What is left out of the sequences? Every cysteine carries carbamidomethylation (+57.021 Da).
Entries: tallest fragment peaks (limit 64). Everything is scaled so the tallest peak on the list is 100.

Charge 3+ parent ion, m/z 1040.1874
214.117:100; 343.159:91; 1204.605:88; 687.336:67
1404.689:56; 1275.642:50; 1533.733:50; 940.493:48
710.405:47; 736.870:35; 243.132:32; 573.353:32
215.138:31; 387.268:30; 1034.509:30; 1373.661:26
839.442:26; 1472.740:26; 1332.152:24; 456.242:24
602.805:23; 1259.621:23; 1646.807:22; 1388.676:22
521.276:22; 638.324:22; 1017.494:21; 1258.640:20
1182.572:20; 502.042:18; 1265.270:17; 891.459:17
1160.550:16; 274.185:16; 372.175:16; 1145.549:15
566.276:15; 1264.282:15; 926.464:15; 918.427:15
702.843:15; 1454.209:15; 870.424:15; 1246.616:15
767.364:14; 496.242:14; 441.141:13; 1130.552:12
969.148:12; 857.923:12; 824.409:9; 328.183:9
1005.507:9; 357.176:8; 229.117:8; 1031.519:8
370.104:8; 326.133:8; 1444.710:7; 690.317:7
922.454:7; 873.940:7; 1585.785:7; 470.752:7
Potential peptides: {"NVEIGNKDFQLDVLEEAYTTEHWLVR": "99%"}
Modified residues: none | Calculated monoisotopic mass: 3117.5407 Da | Mass error: -0.1 ppm | Share of listed intensity explained: 84% | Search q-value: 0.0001 | Protein match: Dolichyl-diphosphooligosaccharide--protein glycosyltransferase subunit STT3A (TRIADDRAFT_36216, B3S136) | Observed mass: 3117.540 Da
Peak identities:
214.117:100 (b2); 343.159:91 (b3); 1204.605:88 (y9); 687.336:67 (b12(2+))
1404.689:56 (y11); 1275.642:50 (y10); 1533.733:50 (y12); 940.493:48 (y7)
710.405:47 (y5); 736.870:35 (b13(2+)); 243.132:32 (internal-EI); 573.353:32 (y4)
215.138:31 (internal-EI-28); 387.268:30 (y3); 1034.509:30 (precursor-17(3+)); 1373.661:26 (b12)
839.442:26 (y6); 1472.740:26 (b13); 1332.152:24 (y22(2+)); 456.242:24 (b4)
602.805:23 (y9(2+)); 1259.621:23 (unassigned); 1646.807:22 (y13); 1388.676:22 (y23(2+))
521.276:22 (y8(2+)); 638.324:22 (y10(2+)); 1017.494:21 (b9); 1258.640:20 (b11)
1182.572:20 (y19(2+)); 502.042:18 (unassigned); 1265.270:17 (unassigned); 891.459:17 (unassigned)
1160.550:16 (unassigned); 274.185:16 (y2); 372.175:16 (internal-LEE); 1145.549:15 (b10)
566.276:15 (unassigned); 1264.282:15 (unassigned); 926.464:15 (unassigned); 918.427:15 (unassigned)
702.843:15 (y11(2+)); 1454.209:15 (unassigned); 870.424:15 (b8); 1246.616:15 (y20(2+))
767.364:14 (y12(2+)); 496.242:14 (b5-17); 441.141:13 (unassigned); 1130.552:12 (unassigned)
969.148:12 (y24(3+)); 857.923:12 (b15(2+)); 824.409:9 (unassigned); 328.183:9 (internal-LDV)
1005.507:9 (unassigned); 357.176:8 (internal-QLD); 229.117:8 (internal-VE); 1031.519:8 (unassigned)
370.104:8 (unassigned); 326.133:8 (b3-17); 1444.710:7 (y24-17(2+)); 690.317:7 (unassigned)
922.454:7 (b16(2+)); 873.940:7 (unassigned); 1585.785:7 (unassigned); 470.752:7 (y7(2+))

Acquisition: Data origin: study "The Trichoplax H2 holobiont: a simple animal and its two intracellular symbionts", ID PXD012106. Sample source (organism): Trichoplax sp. H2. Sample details: material: whole animals. For digestion, trypsin was used. Fragmentation was carried out by HCD, with Q Exactive as the instrument.